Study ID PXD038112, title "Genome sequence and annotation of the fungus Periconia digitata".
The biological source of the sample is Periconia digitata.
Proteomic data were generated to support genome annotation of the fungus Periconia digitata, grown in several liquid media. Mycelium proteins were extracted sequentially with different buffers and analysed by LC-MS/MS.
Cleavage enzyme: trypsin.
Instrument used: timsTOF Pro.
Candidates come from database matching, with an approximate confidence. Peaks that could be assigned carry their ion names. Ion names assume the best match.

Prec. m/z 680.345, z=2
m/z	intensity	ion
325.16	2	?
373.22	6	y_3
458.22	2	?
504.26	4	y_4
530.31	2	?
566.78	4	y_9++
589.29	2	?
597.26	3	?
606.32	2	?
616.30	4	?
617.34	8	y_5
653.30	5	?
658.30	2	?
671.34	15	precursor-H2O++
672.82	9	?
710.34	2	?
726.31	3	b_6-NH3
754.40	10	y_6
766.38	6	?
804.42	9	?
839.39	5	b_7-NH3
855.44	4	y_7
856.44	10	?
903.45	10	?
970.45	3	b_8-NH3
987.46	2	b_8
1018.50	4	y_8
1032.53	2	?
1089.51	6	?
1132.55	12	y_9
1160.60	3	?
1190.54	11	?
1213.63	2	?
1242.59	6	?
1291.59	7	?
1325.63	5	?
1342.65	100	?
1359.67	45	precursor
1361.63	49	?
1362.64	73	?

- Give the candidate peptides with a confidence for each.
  {"QVNYTHLMPTR": "near certain, 99%"}
Apparently also in the isolation window: VTGAEVPTPYAQK (2+, m/z 680.85): 458.22 b_5, 606.32 y_5, 804.42 y_7, 1032.53 y_9